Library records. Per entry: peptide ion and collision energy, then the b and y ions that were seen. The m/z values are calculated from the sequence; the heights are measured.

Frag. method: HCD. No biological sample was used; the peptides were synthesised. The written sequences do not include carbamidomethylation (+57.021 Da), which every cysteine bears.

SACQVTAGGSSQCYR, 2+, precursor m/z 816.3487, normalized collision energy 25
* 159.076  2 [b2+]
* 175.119  4 [y1+]
* 319.107  10 [b3+]
* 338.182  4 [y2+]
* 447.166  21 [b4+]
* 498.213  7 [y3+]
* 546.234  30 [b5+]
* 626.271  4 [y4+]
* 647.282  11 [b6+]
* 657.299  3 [y12++]
* 713.304  10 [y5+]
* 718.319  11 [b7+]
* 737.314  17 [y13++]
* 775.340  4 [b8+]
* 800.336  10 [y6+]
* 832.362  3 [b9+]
* 857.357  20 [y7+]
* 914.378  77 [y8+]
* 919.394  2 [b10+]
* 985.416  40 [y9+]
* 1086.463  100 [y10+]
* 1185.532  25 [y11+]
* 1313.590  10 [y12+]
* 1457.578  1 [b14+]

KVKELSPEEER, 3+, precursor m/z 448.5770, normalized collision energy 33
* 175.119  16 [y1+]
* 228.171  5 [b2+]
* 299.700  1 [b5++]
* 304.162  20 [y2+]
* 330.153  59 [y5++]
* 356.266  1 [b3+]
* 373.669  2 [y6++]
* 433.204  32 [y3+]
* 485.308  2 [b4+]
* 558.780  4 [y9++]
* 562.247  55 [y4+]
* 598.392  2 [b5+]
* 659.299  100 [y5+]
* 685.424  9 [b6+]
* 746.332  13 [y6+]
* 859.416  4 [y7+]
* 988.458  5 [y8+]

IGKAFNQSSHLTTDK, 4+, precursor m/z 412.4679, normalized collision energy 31
* 147.113  90 [y1+]
* 171.113  17 [b2+]
* 262.140  43 [y2+]
* 357.693  50 [y6++]
* 363.187  54 [y3+]
* 370.245  7 [b4+]
* 401.209  21 [y7++]
* 444.725  39 [y8++]
* 464.235  100 [y4+]
* 492.920  15 [y13+++]
* 508.754  13 [y9++]
* 511.927  79 [y14+++]
* 517.313  12 [b5+]
* 535.773  13 [b10++]
* 565.775  52 [y10++]
* 577.319  77 [y5+]
* 639.310  50 [y11++]
* 674.828  87 [y12++]
* 714.378  31 [y6+]
* 767.386  5 [y14++]
* 801.410  44 [y7+]
* 888.442  62 [y8+]
* 933.479  5 [b9+]
* 1016.501  19 [y9+]
* 1130.544  25 [y10+]

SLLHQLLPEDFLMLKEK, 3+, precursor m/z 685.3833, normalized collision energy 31
* 147.113  27 [y1+]
* 201.123  32 [b2+]
* 276.155  7 [y2+]
* 314.207  3 [b3+]
* 324.691  4 [y5++]
* 404.250  14 [y3+]
* 451.266  18 [b4+]
* 454.767  20 [y7++]
* 512.281  6 [y8++]
* 516.298  28 [b9++]
* 517.334  23 [y4+]
* 573.811  6 [b10++]
* 579.325  28 [b5+]
* 625.328  100 [y10++]
* 647.346  8 [b11++]
* 648.375  64 [y5+]
* 681.870  7 [y11++]
* 692.409  87 [b6+]
* 703.888  6 [b12++]
* 761.459  38 [y6+]
* 805.493  98 [b7+]
* 870.971  17 [y14++]
* 908.527  19 [y7+]
* 1023.554  41 [y8+]
* 1146.615  24 [b10+]
* 1152.597  8 [y9+]
* 1249.650  46 [y10+]
* 1293.684  16 [b11+]

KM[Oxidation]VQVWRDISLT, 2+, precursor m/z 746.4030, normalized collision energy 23
* 120.066  4 [y1+]
* 233.150  6 [y2+]
* 276.138  9 [b2+]
* 320.182  3 [y3+]
* 375.206  5 [b3+]
* 433.266  4 [y4+]
* 503.265  2 [b4+]
* 530.274  9 [b8++]
* 586.816  31 [b9++]
* 602.333  8 [b5+]
* 630.332  32 [b10++]
* 682.356  5 [y11++]
* 686.874  100 [b11++]
* 704.394  7 [y6+]
* 788.412  2 [b6+]
* 890.473  13 [y7+]
* 944.513  2 [b7+]
* 989.541  8 [y8+]
* 1059.540  4 [b8+]
* 1117.600  7 [y9+]
* 1172.625  2 [b9+]
* 1216.668  13 [y10+]
* 1363.704  6 [y11+]

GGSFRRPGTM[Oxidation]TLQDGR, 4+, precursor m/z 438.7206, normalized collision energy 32
* 115.050  2 [b2+]
* 175.119  12 [y1+]
* 232.140  82 [y2+]
* 331.180  3 [b6++]
* 347.167  42 [y3+]
* 355.175  3 [b10+++]
* 388.857  4 [b11+++]
* 408.217  3 [b8++]
* 458.741  42 [b9++]
* 475.226  100 [y4+]
* 532.259  40 [b10++]
* 582.783  47 [b11++]
* 588.310  4 [y5+]
* 639.325  6 [b12++]
* 689.358  2 [y6+]

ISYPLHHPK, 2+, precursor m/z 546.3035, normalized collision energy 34
* 147.113  12 [y1+]
* 201.123  23 [b2+]
* 244.166  37 [y2+]
* 259.645  1 [y4++]
* 316.187  2 [y5++]
* 364.714  74 [y6++]
* 381.224  31 [y3+]
* 446.245  23 [y7++]
* 461.239  2 [b4+]
* 489.761  10 [y8++]
* 518.283  22 [y4+]
* 631.367  15 [y5+]
* 711.382  4 [b6+]
* 728.420  100 [y6+]
* 848.441  5 [b7+]
* 891.484  16 [y7+]
* 945.494  5 [b8+]
* 978.516  25 [y8+]

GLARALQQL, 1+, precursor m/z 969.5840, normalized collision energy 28
* 242.150  26 [b3+]
* 388.219  32 [y3+]
* 398.251  84 [b4+]
* 469.288  32 [b5+]
* 582.372  26 [b6+]
* 710.431  63 [b7+]
* 838.489  100 [b8+]

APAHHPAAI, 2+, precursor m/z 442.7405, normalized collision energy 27
* 132.102  17 [y1+]
* 169.097  34 [b2+]
* 203.139  34 [y2+]
* 240.134  14 [b3+]
* 257.630  2 [b5++]
* 274.176  4 [y3+]
* 306.156  42 [b6++]
* 323.177  6 [y6++]
* 341.675  100 [b7++]
* 371.229  44 [y4+]
* 377.193  63 [b4+]
* 407.222  67 [y8++]
* 508.288  10 [y5+]
* 514.252  51 [b5+]
* 611.305  8 [b6+]
* 645.347  13 [y6+]
* 682.342  32 [b7+]
* 716.384  30 [y7+]
* 753.379  16 [b8+]
* 813.437  10 [y8+]

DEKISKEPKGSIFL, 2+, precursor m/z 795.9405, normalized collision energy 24
* 132.102  3 [y1+]
* 245.077  5 [b2+]
* 279.170  30 [y2+]
* 373.172  27 [b3+]
* 392.254  2 [y3+]
* 479.286  2 [y4+]
* 486.256  59 [b4+]
* 528.290  2 [b9++]
* 536.308  3 [y5+]
* 573.288  15 [b5+]
* 600.317  7 [b11++]
* 609.858  3 [y11++]
* 656.859  79 [b12++]
* 664.403  3 [y6+]
* 673.906  41 [y12++]
* 701.383  18 [b6+]
* 730.393  100 [b13++]
* 738.427  53 [y13++]
* 761.456  54 [y7+]
* 830.425  34 [b7+]
* 890.498  21 [y8+]
* 1018.593  12 [y9+]
* 1055.573  8 [b9+]
* 1105.625  47 [y10+]
* 1112.595  2 [b10+]
* 1199.627  2 [b11+]
* 1218.709  19 [y11+]
* 1312.711  5 [b12+]

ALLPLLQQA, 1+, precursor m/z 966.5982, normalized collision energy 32
* 185.128  29 [b2+]
* 218.114  32 [y2+]
* 298.213  28 [b3+]
* 346.172  22 [y3+]
* 395.265  73 [b4+]
* 459.256  12 [y4+]
* 508.349  68 [b5+]
* 572.340  2 [y5+]
* 621.433  19 [b6+]
* 669.393  100 [y6+]
* 749.492  7 [b7+]
* 782.477  11 [y7+]
* 877.551  2 [b8+]

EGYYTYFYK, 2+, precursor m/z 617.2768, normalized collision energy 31
* 147.113  23 [y1+]
* 187.071  12 [b2+]
* 310.176  52 [y2+]
* 350.135  7 [b3+]
* 442.713  3 [y6++]
* 457.245  40 [y3+]
* 620.308  54 [y4+]
* 721.356  100 [y5+]
* 884.419  65 [y6+]
* 1047.482  12 [y7+]
* 1104.504  8 [y8+]